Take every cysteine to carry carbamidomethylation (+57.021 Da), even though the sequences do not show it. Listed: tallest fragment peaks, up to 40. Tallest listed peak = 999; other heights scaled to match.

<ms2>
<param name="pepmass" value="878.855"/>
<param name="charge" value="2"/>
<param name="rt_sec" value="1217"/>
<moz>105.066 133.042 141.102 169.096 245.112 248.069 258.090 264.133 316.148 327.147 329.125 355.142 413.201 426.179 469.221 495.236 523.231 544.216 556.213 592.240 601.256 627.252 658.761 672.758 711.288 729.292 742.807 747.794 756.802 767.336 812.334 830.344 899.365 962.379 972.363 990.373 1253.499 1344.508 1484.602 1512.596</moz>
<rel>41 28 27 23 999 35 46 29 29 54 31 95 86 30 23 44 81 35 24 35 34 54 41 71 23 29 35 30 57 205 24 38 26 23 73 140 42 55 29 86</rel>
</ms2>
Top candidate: SCDKTHTCPPCPAPE (99%)
Modified residues: only the fixed ones; Formula: C70H109N21O26S3; Theoretical neutral mass: 1755.7015 Da; Bonds covered: 9 of 14; Residues whose order the peaks leave open: S1-C2, D3-T5, P10-C11, P14-E15
Fragment assignments: {"245.112": "y(2)", "316.148": "y(3)", "413.201": "y(4)", "767.336": "y(7)", "248.069": "b(2)", "592.240": "b(5)", "729.292": "b(6)", "830.344": "b(7)", "990.373": "b(8)", "544.216": "b(9)(2+)", "1344.508": "b(11)", "672.758": "b(11)(2+)", "1512.596": "b(13)", "756.802": "b(13)(2+)", "711.288": "b(6)-18", "812.334": "b(7)-18", "972.363": "b(8)-18", "747.794": "b(13)-18(2+)", "962.379": "a(8)", "1484.602": "a(13)", "141.102": "internal PA-28", "169.096": "internal PA", "258.090": "internal CP", "329.125": "internal CPA", "355.142": "internal CPP", "426.179": "internal PCPA", "523.231": "internal PPCPA", "133.042": "imm. C(cam)"}

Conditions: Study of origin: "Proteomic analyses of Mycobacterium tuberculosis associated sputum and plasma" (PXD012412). The study covers Mycobacterium tuberculosis and Homo sapiens. Sample details: extract: FASP tryptic digest. The protease here was trypsin. Fragmentation: HCD; instrument: Q Exactive.